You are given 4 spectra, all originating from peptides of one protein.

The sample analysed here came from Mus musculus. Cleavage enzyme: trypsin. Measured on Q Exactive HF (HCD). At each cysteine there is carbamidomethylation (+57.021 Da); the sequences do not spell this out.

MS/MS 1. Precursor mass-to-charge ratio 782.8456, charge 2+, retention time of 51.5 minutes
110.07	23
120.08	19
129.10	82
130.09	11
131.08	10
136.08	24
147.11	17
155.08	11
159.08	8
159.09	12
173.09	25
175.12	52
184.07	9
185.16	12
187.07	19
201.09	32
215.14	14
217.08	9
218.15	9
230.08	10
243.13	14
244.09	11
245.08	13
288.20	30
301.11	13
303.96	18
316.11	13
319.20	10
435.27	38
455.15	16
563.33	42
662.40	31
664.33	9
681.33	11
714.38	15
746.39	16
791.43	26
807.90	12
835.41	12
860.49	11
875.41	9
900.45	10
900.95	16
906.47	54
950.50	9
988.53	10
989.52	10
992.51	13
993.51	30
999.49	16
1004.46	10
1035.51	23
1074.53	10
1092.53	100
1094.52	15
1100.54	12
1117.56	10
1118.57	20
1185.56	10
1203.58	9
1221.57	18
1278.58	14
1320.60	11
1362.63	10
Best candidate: GDGGGEGEDEVQFLR
ID confidence: very strong
Fragment matches: imm(F) = 120.08 | int(GE-CO) = 159.08 | y1 = 175.12 | int(GE) = 187.07 | int(ED-CO) = 217.08 | b3 = 230.08 | int(GGE) = 244.09 | int(ED) = 245.08 | y2 = 288.20 | int(GGGE) = 301.11 | int(EGE) = 316.11 | y3 = 435.27 | b6-H2O = 455.15 | y4 = 563.33 | y5 = 662.40 | y6 = 791.43 | y7 = 906.47 | y8 = 1035.51 | y9-H2O = 1074.53 | y9 = 1092.53 | y10-H2O = 1203.58 | y10 = 1221.57 | y11 = 1278.58

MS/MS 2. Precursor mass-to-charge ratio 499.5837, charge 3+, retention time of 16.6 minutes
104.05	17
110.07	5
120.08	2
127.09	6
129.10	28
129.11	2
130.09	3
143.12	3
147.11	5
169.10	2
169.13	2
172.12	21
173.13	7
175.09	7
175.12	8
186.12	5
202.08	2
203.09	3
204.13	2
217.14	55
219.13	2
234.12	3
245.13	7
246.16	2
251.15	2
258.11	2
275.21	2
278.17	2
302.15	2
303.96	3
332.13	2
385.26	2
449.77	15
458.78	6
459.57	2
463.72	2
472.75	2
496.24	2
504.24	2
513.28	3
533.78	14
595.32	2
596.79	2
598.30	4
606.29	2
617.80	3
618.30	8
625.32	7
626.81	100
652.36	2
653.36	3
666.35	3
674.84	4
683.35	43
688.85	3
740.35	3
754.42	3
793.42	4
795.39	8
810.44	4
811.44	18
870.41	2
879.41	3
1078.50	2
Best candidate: MLGEAVRDGGQHAR
ID confidence: very strong
Fragment matches: imm(M) = 104.05 | imm(H) = 110.07 | imm(R) = 129.11 | y1 = 175.12 | a2 = 217.14 | b2 = 245.13 | y2 = 246.16 | int(GEA) = 258.11 | b3 = 302.15 | y10++ = 533.78 | y11++ = 598.30 | y12-H2O++ = 617.80 | y12-NH3++ = 618.30 | y6 = 625.32 | y12++ = 626.81 | y13-NH3++ = 674.84 | y13++ = 683.35 | y7 = 740.35 | y8-NH3 = 879.41

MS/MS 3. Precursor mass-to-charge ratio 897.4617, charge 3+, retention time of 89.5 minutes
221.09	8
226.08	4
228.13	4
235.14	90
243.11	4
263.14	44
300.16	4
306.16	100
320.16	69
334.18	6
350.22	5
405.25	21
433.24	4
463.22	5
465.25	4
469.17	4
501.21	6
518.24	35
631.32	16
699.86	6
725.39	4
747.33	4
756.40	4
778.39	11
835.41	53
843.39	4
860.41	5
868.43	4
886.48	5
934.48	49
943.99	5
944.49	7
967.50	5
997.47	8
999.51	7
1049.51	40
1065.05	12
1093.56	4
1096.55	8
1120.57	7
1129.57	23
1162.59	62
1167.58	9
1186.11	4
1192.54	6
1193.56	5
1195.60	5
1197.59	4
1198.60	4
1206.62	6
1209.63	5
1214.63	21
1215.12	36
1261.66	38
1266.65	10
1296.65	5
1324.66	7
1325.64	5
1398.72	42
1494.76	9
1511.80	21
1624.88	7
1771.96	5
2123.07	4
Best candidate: VYGIENQDFLLHVLDVGFLPDMR
ID confidence: very strong
Fragment matches: int(YG) = 221.09 | a2 = 235.14 | int(NQ) = 243.11 | b2 = 263.14 | int(GIE) = 300.16 | y2 = 306.16 | b3 = 320.16 | int(YGI) = 334.18 | int(LHV) = 350.22 | a4 = 405.25 | b4 = 433.24 | int(YGIE) = 463.22 | int(HVLD) = 465.25 | y4-NH3 = 501.21 | y4 = 518.24 | y5 = 631.32 | y12++ = 699.86 | y13++ = 756.40 | y6 = 778.39 | y7 = 835.41 | y15++ = 886.48 | y8 = 934.48 | y16++ = 943.99 | y16++ iso1 = 944.49 | y17-NH3++ = 999.51 | y9 = 1049.51 | y18++ = 1065.05 | y19-H2O++ = 1120.57 | y19++ = 1129.57 | y10 = 1162.59 | y20++ = 1186.11 | y21++ = 1214.63 | y21++ iso1 = 1215.12 | y11 = 1261.66 | y12 = 1398.72 | y13 = 1511.80 | y14 = 1624.88 | y15 = 1771.96

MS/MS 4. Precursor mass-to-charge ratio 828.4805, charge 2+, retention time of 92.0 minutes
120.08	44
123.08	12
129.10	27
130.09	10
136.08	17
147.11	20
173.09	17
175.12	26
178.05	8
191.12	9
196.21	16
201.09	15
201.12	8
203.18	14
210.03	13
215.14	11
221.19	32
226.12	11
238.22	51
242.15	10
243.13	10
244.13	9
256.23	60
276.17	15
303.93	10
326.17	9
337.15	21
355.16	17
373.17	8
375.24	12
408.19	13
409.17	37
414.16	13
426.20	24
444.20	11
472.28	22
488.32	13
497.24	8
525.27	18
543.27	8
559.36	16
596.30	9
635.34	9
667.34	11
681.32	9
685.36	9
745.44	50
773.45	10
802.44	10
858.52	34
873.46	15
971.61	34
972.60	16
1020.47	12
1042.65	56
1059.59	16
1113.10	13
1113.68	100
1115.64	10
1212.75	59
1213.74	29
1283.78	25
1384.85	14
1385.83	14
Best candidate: EAATAVAALLWALVTR
ID confidence: very strong
Fragment matches: a2 = 173.09 | y1 = 175.12 | b2 = 201.09 | int(VT) = 201.12 | int(AVA) = 242.15 | a3 = 244.13 | y2 = 276.17 | b4-H2O = 355.16 | b4 = 373.17 | y3 = 375.24 | b5-H2O = 426.20 | b5 = 444.20 | y4 = 488.32 | b6-H2O = 525.27 | b6 = 543.27 | y5 = 559.36 | b7-H2O = 596.30 | b8-H2O = 667.34 | b8 = 685.36 | y6 = 745.44 | y7 = 858.52 | y8 = 971.61 | y9 = 1042.65 | y10 = 1113.68 | y11 = 1212.75 | y12 = 1283.78 | y13 = 1384.85

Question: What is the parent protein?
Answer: Ryanodine receptor 1 (Ryr1, E9PZQ0).